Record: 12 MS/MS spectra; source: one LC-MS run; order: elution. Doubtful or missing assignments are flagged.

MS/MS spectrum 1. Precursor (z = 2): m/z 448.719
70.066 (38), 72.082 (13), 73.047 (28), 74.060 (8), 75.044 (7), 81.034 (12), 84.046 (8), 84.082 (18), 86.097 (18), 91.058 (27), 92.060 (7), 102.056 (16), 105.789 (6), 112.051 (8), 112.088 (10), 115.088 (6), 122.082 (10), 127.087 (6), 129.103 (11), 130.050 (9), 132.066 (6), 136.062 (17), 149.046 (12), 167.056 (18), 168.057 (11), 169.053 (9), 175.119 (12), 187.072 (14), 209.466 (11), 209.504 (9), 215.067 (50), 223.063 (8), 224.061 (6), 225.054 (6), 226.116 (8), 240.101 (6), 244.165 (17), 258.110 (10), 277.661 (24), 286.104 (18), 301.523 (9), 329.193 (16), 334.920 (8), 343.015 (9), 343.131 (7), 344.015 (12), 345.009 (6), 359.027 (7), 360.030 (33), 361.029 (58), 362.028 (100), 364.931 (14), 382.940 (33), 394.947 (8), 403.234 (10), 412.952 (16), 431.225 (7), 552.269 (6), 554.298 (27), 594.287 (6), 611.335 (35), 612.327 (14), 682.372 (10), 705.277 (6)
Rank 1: (+27.99)-GEAGPQGPR (favoured)
Interpreted peaks: {"70.066": "P immonium", "84.046": "E-H2O immonium", "102.056": "E immonium", "112.088": "R-NH3 immonium", "175.119": "y1", "187.072": "a2", "215.067": "b2", "258.110": "a3", "277.661": "y5^2+", "286.104": "b3", "329.193": "y3", "343.131": "b4", "554.298": "y5", "611.335": "y6", "682.372": "y7", "705.277": "b8-NH3"}

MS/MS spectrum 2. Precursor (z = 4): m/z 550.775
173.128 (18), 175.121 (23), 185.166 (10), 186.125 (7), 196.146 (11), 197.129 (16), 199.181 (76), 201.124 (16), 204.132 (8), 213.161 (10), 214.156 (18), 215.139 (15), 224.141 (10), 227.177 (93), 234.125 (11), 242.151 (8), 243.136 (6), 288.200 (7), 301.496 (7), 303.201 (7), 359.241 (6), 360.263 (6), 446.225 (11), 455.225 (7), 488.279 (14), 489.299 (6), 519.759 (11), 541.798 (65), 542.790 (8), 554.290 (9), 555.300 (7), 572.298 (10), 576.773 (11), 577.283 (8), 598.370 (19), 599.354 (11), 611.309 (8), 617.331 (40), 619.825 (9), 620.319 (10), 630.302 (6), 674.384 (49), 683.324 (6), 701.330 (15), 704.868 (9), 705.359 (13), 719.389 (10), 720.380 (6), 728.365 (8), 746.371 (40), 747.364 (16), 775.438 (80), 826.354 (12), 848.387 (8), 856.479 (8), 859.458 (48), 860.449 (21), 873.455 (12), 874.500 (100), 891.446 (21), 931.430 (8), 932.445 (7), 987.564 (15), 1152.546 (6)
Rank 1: LYHSEAFTVNFGDTEEAK(+14.02)K (outside chance)
Interpreted peaks: {"360.263": "y3", "446.225": "y8^2+", "489.299": "y4", "519.759": "y9^2+", "576.773": "y10^2+", "683.324": "b6-H2O", "701.330": "b6", "719.389": "y6", "848.387": "b7", "891.446": "y8", "931.430": "b8-H2O", "1152.546": "y10"}

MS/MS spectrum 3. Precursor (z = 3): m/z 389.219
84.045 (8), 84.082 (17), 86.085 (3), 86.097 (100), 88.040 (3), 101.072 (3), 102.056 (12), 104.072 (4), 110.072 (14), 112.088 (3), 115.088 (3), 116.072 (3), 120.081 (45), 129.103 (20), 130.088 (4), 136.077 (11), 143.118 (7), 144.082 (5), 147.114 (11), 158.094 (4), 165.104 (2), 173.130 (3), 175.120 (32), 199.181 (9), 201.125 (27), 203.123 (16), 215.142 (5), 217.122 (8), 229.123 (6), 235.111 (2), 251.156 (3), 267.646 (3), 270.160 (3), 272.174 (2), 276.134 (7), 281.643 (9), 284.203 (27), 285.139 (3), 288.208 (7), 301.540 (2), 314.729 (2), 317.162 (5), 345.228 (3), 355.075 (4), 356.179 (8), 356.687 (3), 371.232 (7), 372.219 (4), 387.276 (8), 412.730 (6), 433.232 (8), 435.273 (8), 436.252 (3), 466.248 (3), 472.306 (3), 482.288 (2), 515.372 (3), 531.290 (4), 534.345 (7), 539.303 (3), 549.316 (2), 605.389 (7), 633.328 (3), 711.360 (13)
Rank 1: DLLIGDIH(+57.02)GR (outside chance)
Interpreted peaks: {"86.097": "L/I immonium", "88.040": "a1", "110.072": "H immonium", "112.088": "R-NH3 immonium", "158.094": "y1-NH3", "175.120": "y1", "201.125": "a2", "229.123": "b2", "270.160": "y4^2+", "356.179": "y6^2+", "412.730": "y7^2+", "539.303": "y4", "711.360": "y6"}

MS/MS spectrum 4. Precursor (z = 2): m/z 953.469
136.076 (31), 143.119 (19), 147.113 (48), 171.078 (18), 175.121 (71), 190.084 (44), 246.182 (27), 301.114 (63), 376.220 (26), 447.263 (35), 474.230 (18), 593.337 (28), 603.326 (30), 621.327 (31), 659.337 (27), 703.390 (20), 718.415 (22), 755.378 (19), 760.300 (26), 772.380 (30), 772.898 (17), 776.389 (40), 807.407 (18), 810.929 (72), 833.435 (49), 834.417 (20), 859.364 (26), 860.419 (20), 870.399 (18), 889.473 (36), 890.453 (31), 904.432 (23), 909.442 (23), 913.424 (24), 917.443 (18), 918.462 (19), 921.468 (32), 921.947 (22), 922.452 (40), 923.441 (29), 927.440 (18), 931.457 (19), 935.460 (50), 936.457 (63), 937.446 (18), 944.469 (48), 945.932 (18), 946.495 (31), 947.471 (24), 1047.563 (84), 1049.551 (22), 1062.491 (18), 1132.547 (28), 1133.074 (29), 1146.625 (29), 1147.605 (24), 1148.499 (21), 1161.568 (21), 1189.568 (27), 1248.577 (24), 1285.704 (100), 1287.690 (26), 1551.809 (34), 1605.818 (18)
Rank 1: (+57.02)-DQTDDQVTIDSALATQK (uncertain); alternatively D(+57.02)QTDDQVTIDSALATQK (outside chance)
Interpreted peaks, taking the likeliest candidate: {"147.113": "y1", "301.114": "b2", "376.220": "y3", "447.263": "y4", "718.415": "y7", "833.435": "y8", "1047.563": "y10", "1146.625": "y11", "1605.818": "y15"}

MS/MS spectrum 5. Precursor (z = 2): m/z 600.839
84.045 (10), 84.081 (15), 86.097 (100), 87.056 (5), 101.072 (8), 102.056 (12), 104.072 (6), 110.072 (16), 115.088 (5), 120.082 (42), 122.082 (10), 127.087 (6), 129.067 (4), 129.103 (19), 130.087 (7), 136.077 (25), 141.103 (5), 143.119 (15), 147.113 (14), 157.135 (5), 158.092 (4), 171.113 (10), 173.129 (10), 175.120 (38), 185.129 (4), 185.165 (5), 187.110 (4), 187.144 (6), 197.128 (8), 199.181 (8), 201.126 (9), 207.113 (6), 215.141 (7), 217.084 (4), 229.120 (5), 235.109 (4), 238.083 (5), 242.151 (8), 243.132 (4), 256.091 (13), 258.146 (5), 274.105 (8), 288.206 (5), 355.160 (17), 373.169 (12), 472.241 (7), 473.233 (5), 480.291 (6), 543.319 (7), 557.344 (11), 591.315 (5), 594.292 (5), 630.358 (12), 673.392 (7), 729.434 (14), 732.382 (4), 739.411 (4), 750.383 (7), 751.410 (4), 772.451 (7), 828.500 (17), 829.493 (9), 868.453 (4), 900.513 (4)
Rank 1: (+27.99)-ASSVVVSGTPIR (probable)
Share of listed intensity explained: 37%
Bonds covered: 7 of 11
Interpreted peaks: {"86.097": "L/I immonium", "158.092": "y1-NH3", "175.120": "y1", "256.091": "b3-H2O", "274.105": "b3", "288.206": "y2", "355.160": "b4-H2O", "373.169": "b4", "472.241": "b5", "543.319": "y5", "630.358": "y6", "729.434": "y7", "828.500": "y8"}

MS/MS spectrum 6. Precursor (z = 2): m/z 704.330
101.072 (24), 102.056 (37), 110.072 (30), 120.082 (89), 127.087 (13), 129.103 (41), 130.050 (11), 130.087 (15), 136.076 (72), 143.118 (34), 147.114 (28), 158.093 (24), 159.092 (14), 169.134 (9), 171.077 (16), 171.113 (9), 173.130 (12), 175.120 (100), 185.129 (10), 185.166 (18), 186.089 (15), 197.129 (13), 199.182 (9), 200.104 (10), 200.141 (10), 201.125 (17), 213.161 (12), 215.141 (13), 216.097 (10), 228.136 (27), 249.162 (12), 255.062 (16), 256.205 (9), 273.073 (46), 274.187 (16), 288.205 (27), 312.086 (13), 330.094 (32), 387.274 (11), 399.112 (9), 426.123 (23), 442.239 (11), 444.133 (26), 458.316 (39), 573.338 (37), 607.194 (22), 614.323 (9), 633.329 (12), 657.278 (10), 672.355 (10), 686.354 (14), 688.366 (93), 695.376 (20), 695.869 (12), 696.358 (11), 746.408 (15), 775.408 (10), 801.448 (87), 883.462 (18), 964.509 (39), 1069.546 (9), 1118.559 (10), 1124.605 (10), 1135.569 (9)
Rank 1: (+27.99)-DEGNYLDDALVR (favoured)
Interpreted peaks: {"102.056": "E immonium", "136.076": "Y immonium", "158.093": "y1-NH3", "175.120": "y1", "185.129": "int. AL", "185.166": "int. LV-CO", "213.161": "int. LV", "255.062": "b2-H2O", "273.073": "b2", "274.187": "y2", "312.086": "b3-H2O", "330.094": "b3", "387.274": "y3", "426.123": "b4-H2O", "444.133": "b4", "458.316": "y4", "573.338": "y5", "607.194": "b5", "688.366": "y6", "801.448": "y7", "964.509": "y8", "1118.559": "y10-NH3", "1135.569": "y10"}

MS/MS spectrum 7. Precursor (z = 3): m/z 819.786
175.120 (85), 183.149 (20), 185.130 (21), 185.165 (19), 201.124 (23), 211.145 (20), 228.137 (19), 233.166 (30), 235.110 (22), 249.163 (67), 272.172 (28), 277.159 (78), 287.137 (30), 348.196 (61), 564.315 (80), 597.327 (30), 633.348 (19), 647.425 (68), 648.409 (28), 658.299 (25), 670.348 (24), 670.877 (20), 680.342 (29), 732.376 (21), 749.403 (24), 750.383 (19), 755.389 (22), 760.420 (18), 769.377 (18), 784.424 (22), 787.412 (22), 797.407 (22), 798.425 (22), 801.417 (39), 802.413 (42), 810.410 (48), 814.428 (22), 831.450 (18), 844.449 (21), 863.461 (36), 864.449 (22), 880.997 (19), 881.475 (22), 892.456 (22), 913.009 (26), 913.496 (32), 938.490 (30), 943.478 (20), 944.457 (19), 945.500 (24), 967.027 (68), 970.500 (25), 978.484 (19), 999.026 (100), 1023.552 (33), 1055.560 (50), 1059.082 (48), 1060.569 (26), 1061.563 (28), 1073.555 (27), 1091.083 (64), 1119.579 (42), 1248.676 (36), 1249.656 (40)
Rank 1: IYAIGDVVEGRPELTPIAIM(+15.99)AGR (favoured); alternatively IYAIGDVVEGRPELTP(+15.99)IAIMAGR (outside chance)
Interpreted peaks, taking the likeliest candidate: {"175.120": "y1", "249.163": "a2", "277.159": "b2", "348.196": "b3", "749.403": "y14^2+", "798.425": "b15-H2O^2+", "831.450": "b8", "863.461": "y16^2+", "880.997": "y17-CH4SO^2+", "913.009": "y17^2+", "967.027": "y19-CH4SO^2+", "970.500": "y18^2+", "999.026": "y19^2+", "1055.560": "y20^2+", "1059.082": "y21-CH4SO^2+", "1091.083": "y21^2+"}

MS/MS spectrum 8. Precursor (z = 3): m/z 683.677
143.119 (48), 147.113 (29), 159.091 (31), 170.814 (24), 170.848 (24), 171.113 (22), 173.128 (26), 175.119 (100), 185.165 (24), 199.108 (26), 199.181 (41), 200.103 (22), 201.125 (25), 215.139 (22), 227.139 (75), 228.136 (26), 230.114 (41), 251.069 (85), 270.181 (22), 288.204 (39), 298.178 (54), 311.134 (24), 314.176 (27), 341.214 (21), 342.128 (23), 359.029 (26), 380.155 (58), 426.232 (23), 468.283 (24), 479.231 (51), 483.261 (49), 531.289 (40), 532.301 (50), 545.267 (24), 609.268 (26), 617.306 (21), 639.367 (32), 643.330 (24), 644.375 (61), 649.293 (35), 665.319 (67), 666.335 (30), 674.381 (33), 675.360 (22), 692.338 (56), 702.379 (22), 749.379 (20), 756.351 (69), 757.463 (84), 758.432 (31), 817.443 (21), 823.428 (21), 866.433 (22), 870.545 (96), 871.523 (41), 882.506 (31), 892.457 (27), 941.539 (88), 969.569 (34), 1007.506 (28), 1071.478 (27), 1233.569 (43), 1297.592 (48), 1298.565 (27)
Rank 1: (+27.99)-VVAQGVGIPEDSIFTM(+15.99)ADR (uncertain)
Interpreted peaks: {"175.119": "y1", "227.139": "b2", "270.181": "a3", "298.178": "b3", "426.232": "b4", "483.261": "b5", "545.267": "y5-CH4SO", "609.268": "y5", "649.293": "y11^2+", "692.338": "y6-CH4SO", "892.457": "y8-CH4SO", "1071.478": "y9", "1297.592": "y11"}

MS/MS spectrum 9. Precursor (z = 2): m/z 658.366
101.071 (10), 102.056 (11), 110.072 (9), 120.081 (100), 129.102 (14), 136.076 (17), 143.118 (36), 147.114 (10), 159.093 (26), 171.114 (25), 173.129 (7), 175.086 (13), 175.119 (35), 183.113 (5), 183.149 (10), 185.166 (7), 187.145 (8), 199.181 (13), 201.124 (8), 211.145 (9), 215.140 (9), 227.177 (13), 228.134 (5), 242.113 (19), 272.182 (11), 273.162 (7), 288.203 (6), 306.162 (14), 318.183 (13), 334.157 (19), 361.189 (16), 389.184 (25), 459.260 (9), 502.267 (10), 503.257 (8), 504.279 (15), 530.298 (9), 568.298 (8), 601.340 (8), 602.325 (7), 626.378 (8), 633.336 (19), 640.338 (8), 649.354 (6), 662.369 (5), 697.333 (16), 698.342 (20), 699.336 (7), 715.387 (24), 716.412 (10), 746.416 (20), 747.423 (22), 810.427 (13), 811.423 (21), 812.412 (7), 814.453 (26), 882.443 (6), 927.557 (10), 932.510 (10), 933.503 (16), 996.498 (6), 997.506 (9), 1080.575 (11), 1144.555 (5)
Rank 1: (+27.99)-VNFLVNAAGINR (probable)
Share of listed intensity explained: 34%
Bonds covered: 8 of 11
Interpreted peaks: {"120.081": "F immonium", "175.119": "y1", "242.113": "b2", "361.189": "a3", "389.184": "b3", "459.260": "y4", "502.267": "b4", "530.298": "y5", "601.340": "b5", "649.354": "p-H2O^2+", "698.342": "b6-NH3", "715.387": "b6", "814.453": "y8"}

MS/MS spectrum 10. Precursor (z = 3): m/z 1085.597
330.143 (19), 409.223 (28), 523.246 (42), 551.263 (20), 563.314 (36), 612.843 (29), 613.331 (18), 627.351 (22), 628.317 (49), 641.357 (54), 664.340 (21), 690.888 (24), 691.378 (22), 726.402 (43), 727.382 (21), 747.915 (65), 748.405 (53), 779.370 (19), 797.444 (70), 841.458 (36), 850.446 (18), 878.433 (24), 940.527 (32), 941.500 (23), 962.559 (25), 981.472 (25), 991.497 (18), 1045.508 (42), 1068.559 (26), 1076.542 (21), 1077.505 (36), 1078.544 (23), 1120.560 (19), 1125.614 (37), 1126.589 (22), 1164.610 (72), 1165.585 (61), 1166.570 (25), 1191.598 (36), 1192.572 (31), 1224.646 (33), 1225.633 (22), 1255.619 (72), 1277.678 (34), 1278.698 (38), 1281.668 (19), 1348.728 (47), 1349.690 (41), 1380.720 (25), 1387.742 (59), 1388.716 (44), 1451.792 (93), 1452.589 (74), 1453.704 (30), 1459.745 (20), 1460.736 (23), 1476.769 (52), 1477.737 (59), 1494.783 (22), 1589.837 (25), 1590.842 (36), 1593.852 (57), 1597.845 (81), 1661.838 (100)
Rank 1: K(+14.02)YAHLVDVGQVGVNVPIPVPLPM(+15.99)FSFTGSR (outside chance); alternatively KYAHLVD(+14.02)VGQVGVNVPIPVPLPM(+15.99)FSFTGSR (outside chance)
Interpreted peaks, taking the likeliest candidate: {"523.246": "y9^2+", "563.314": "b10^2+", "612.843": "b11^2+", "627.351": "b5", "628.317": "y11^2+", "641.357": "b12^2+", "690.888": "b13^2+", "747.915": "b14^2+", "797.444": "b15^2+", "841.458": "b7", "940.527": "b8", "1125.614": "b10", "1255.619": "y11", "1387.742": "y13-CH4SO", "1476.769": "b14-H2O", "1494.783": "b14", "1593.852": "b15"}

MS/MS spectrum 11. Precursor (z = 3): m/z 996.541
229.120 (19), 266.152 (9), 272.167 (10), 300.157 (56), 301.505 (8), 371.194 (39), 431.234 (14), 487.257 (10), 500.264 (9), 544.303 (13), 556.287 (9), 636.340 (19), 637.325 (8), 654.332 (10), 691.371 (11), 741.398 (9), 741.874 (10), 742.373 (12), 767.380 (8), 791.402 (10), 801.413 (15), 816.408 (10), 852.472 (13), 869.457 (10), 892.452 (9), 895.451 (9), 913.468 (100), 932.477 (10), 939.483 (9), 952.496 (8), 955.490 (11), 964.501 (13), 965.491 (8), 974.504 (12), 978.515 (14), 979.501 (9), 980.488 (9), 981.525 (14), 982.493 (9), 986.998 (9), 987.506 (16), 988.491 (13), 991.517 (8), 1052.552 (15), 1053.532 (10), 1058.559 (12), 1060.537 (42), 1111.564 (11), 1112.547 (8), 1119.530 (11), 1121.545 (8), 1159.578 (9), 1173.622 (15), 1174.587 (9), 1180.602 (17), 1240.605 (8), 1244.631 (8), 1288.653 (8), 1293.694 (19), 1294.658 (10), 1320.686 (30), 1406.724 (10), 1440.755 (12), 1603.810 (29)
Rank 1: K(+14.02)LEDQLQGGQLEEVILQAEHELNLAR (outside chance); alternatively KLE(+14.02)DQLQGGQLEEVILQAEHELNLAR (outside chance); alternatively KLED(+14.02)QLQGGQLEEVILQAEHELNLAR (outside chance)
Interpreted peaks, taking the likeliest candidate: {"500.264": "b4", "556.287": "b10^2+", "741.874": "b13^2+", "742.373": "b13^2+ isotope", "791.402": "b14^2+", "852.472": "y7", "869.457": "b7", "964.501": "y8-NH3", "965.491": "b9-H2O", "981.525": "y8", "1052.552": "y9", "1111.564": "b10", "1180.602": "y10", "1293.694": "y11"}

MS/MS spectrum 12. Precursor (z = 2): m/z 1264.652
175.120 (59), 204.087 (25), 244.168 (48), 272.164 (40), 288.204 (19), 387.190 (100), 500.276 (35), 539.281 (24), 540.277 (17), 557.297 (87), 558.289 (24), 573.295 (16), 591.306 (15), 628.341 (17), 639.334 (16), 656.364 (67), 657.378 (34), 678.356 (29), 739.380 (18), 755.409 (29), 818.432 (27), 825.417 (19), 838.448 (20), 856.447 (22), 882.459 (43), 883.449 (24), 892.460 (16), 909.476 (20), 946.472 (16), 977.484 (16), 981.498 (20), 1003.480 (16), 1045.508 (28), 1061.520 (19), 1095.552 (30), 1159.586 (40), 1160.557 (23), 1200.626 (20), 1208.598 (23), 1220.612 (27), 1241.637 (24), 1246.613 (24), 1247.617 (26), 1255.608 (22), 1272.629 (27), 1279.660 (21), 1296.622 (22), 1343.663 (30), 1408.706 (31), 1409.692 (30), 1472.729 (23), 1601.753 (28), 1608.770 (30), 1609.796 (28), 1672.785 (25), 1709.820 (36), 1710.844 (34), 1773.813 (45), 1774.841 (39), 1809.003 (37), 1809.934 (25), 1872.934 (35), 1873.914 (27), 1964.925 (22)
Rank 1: (+57.02)-TIDIGVVTAEEALNYGFSGVM(+15.99)LR (favoured)
Interpreted peaks: {"175.120": "y1", "244.168": "a2", "272.164": "b2", "288.204": "y2", "387.190": "b3", "500.276": "b4", "539.281": "b5-H2O", "557.297": "b5", "656.364": "b6", "678.356": "y6", "825.417": "y7", "882.459": "y8", "977.484": "y18-H2O^2+", "1045.508": "y9", "1255.608": "p-H2O^2+", "1272.629": "y11", "1343.663": "y12", "1472.729": "y13", "1601.753": "y14", "1672.785": "y15", "1773.813": "y16", "1872.934": "y17"}

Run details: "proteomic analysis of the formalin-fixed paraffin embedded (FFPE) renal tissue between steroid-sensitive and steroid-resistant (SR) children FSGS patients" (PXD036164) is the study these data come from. Species sampled: Homo sapiens. FFPE sections deparaffinized (xylene, ethanol series), lysed/reduced/alkylated at 99°C, trypsin digested, C18 desalted; EASY-nLC 1200 C18 75 min gradient on Q Exactive HF-X, DDA, HCD. Conditions of this sample: material: kidney biopsy, formalin-fixed paraffin-embedded; clinical group: focal segmental glomerulosclerosis (children). Proteins were proteolysed with trypsin. Fragmented using HCD.